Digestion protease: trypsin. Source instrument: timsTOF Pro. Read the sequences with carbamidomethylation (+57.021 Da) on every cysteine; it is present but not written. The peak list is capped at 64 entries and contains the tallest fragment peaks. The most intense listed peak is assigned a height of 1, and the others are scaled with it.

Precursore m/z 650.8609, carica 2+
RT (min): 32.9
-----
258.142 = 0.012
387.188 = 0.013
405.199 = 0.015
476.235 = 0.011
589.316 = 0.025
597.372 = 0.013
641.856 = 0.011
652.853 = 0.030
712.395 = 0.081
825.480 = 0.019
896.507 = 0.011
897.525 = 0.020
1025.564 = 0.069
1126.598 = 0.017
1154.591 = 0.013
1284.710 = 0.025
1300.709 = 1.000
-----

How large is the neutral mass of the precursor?
Result 1299.707 Da; calc: (m/z − 1.00728) × 2.

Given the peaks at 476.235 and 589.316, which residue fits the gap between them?
The separation is 113.081, consistent with leucine or isoleucine (L/I) at residue mass 113.084.

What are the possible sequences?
{"RDLIVDIAEEK": 0.99}

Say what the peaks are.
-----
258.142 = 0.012 y2-H2O
387.188 = 0.013 y3-H2O
405.199 = 0.015 y3
476.235 = 0.011 y4
589.316 = 0.025 y5
597.372 = 0.013 b5
641.856 = 0.011 prec-H2O^2+
652.853 = 0.030 none
712.395 = 0.081 b6
825.480 = 0.019 b7
896.507 = 0.011 b8
897.525 = 0.020 none
1025.564 = 0.069 b9
1126.598 = 0.017 y10-H2O
1154.591 = 0.013 b10
1284.710 = 0.025 none
1300.709 = 1.000 prec
-----

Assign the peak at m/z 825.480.
The m/z 825.480 peak is b7, meaning the first 7 residues (RDLIVDI), charge 1+.